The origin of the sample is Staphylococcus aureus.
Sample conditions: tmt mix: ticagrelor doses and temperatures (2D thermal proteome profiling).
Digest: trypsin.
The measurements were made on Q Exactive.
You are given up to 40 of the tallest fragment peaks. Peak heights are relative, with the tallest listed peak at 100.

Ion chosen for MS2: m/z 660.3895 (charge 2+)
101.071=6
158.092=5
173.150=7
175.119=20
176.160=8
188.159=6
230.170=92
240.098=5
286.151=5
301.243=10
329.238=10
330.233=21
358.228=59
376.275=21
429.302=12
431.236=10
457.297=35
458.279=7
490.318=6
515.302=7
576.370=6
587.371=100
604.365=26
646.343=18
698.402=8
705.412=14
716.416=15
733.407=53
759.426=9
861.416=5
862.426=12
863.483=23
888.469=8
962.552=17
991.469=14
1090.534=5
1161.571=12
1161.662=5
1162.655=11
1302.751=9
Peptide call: (tmt)-QVFEPNK(tmt)
Confidence: 99%
Alternative assignments: none
Precursor error: -0.5 ppm
Explained intensity: 71%
Bond coverage: 6 of 6
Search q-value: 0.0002
Neutral mass: 1318.764 Da
Order taken from the database: none
Marked peaks: 101.07 imm(Q), 230.17 cleaved tag, 330.23 a1, 358.23 b1, 376.28 y1, 429.30 a2, 457.30 b2, 490.32 y2, 576.37 a3, 587.37 y3, 604.37 b3, 698.40 y4-H2O, 705.41 a4, 716.42 y4, 733.41 b4, 863.48 y5, 962.55 y6